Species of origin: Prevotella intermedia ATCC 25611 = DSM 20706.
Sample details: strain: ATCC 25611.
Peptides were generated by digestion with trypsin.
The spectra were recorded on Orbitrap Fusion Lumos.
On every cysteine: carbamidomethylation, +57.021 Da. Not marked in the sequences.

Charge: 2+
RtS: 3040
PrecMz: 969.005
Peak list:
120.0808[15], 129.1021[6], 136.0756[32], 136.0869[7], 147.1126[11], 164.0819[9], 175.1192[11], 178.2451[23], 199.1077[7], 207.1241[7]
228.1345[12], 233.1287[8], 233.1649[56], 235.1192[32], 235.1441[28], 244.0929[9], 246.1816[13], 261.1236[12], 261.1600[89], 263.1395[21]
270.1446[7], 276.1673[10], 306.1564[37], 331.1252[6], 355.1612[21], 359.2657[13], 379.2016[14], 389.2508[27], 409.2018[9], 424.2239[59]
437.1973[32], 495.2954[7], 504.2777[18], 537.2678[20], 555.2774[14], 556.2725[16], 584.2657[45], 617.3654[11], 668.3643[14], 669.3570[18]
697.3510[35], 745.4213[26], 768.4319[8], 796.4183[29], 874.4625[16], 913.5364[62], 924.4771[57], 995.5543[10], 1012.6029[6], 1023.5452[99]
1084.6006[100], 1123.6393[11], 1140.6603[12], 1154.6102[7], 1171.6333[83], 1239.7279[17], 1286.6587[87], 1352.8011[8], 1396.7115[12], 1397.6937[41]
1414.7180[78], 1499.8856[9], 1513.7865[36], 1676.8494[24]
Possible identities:
  FIYVQDSPLEQLDLTR - 0.99
Calculated mass: 1935.9942 Da
Share of listed intensity explained: 54%
Bonds covered: 13 of 15
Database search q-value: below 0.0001
Measured neutral mass: 1935.995 Da
Residues the ladder does not order: F1-I2, P8-L9
Peaks accounted for:
  175.1192 y1
  276.1673 y2
  389.2508 y3
  504.2777 y4
  617.3654 y5
  745.4213 y6
  874.4625 y7
  1084.6006 y9
  1171.6333 y10
  1286.6587 y11
  1414.7180 y12
  1513.7865 y13
  1676.8494 y14
  261.1600 b2
  424.2239 b3
  1154.6102 y10-NH3
  1396.7115 y12-H2O
  1397.6937 y12-NH3
  233.1649 a2
  228.1345 internal VQ
  235.1441 internal YV-CO
  244.0929 internal QD
  263.1395 internal YV
  331.1252 internal QDS
  120.0808 imm F
  136.0756 imm Y